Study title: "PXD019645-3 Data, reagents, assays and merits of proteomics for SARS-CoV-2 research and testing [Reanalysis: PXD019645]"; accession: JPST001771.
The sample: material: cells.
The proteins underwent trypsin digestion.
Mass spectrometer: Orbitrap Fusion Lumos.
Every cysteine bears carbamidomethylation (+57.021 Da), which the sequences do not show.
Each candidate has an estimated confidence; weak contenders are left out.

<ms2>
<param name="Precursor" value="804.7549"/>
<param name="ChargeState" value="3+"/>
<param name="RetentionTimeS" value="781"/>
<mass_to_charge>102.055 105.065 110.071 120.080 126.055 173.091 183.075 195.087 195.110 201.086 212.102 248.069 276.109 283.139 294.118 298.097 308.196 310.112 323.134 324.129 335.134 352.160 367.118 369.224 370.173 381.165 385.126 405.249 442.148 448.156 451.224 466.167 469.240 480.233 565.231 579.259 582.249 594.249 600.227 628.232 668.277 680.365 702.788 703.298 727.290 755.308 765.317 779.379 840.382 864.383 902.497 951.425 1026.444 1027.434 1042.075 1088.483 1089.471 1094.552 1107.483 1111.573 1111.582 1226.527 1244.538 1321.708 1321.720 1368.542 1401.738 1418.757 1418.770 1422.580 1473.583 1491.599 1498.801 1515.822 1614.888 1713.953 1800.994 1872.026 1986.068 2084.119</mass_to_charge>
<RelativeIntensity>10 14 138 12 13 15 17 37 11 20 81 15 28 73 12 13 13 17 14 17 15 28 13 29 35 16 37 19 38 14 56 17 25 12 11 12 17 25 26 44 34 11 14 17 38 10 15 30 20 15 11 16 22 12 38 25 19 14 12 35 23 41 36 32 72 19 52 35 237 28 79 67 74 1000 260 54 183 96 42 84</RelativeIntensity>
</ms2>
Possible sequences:
1. EAEPNASVVPPPLPATWMRPPR: 99%
Elemental formula: C109H170N30O30S
Mass error: +0.4 ppm
Intensity explained: 62%
Bonds covered: 11 of 21
Precursor neutral mass: 2411.243 Da
Stretches of unproven order: E1-A2, E3-P4, P12-L13, P14-R19, P20-R22
Labelled peaks:
| m/z | ion |
|---|---|
| 1515.822 | y13 |
| 1614.888 | y14 |
| 1418.770 | y12 |
| 1800.994 | y16 |
| 1872.026 | y17 |
| 212.102 | internal PN |
| 1498.801 | y13-NH3 |
| 283.139 | internal PNA |
| 1321.720 | y11 |
| 1713.953 | y15 |
| 1401.738 | y12-NH3 |
| 1986.068 | y18 |
| 370.173 | internal PNAS |
| 369.224 | y3 |
| 469.240 | internal PNASV |
| 594.249 | b6-H2O |
| 1111.582 | y9 |
| 201.086 | b2 |
| 405.249 | internal PPPL |
| 183.075 | b2-H2O |
| 173.091 | a2 |
| 1094.552 | y9-NH3 |
| 308.196 | internal PPL |
| 195.110 | internal PP |
| 102.055 | a1 |